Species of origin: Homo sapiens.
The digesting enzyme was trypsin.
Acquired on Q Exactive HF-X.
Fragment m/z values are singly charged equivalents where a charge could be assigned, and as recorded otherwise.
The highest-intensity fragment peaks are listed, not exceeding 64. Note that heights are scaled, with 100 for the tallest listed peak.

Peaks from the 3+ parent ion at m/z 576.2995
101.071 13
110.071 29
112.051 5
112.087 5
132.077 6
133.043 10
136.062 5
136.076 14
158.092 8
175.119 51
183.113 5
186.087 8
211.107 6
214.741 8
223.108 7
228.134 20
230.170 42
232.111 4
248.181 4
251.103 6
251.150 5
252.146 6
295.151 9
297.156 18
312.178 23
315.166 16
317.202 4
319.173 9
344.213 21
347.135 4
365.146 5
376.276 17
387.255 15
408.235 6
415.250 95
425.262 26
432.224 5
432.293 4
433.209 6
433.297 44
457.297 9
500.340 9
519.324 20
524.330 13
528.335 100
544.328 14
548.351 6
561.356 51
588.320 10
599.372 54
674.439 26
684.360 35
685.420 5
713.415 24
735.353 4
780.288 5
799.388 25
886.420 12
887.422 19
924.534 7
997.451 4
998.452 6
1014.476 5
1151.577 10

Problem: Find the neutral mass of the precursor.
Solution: 1725.877 Da, the result of (m/z minus 1.00728) times 3.

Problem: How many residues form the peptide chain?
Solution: Residues: 13.

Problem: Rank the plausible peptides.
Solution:
1. (+229.16)-NALANQSDC(+57.02)VLHR (99%)

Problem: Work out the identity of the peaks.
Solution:
  175.119 y1
  312.178 y2
  425.262 y3
  524.330 y4
  684.360 y5
  799.388 y6
  886.420 y7
  1014.476 y8
  344.213 b1
  415.250 b2
  528.335 b3
  599.372 b4
  713.415 b5
  158.092 y1-NH3
  295.151 y2-NH3
  408.235 y3-NH3
  997.451 y8-NH3
  387.255 a2
  500.340 a3
  685.420 a5
  186.087 int(AN)
  251.150 int(LH)
  101.071 Q immonium
  110.071 H immonium
  112.087 R-NH3 immonium
  133.043 C(cam) immonium
  230.170 intact tag

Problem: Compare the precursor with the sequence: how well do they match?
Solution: Theoretical m/z 576.3001; mass error -1.0 ppm.

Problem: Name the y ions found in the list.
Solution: y1, y2, y3, y4, y5, y6, y7 and y8.